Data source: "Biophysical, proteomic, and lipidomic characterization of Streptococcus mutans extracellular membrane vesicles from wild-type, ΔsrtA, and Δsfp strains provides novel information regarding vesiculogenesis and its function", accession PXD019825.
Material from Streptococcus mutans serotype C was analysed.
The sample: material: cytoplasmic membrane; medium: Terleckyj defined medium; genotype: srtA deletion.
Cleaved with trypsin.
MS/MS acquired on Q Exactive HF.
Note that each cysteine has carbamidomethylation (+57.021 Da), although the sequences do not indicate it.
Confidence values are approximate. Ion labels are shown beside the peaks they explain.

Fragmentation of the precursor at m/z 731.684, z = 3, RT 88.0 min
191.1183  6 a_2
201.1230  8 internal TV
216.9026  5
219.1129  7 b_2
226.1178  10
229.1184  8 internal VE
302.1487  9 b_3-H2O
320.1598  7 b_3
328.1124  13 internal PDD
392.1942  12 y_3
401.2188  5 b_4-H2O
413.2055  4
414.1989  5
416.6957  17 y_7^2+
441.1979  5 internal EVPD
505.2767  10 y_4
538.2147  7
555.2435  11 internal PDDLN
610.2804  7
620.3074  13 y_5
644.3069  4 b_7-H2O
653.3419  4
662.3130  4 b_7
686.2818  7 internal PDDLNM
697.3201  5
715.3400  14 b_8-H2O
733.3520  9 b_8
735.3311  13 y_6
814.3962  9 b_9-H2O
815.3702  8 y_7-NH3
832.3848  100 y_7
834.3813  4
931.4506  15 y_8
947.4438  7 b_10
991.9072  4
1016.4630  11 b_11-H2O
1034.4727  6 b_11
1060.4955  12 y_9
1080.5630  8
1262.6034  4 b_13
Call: FATVGGEAVDSVEVPDDLNMK - confident
PTMs: none
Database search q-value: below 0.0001
Protein match: Regulatory protein MsrR (IGS65_004160, A0AAX1K4H7)
Residues: 307-327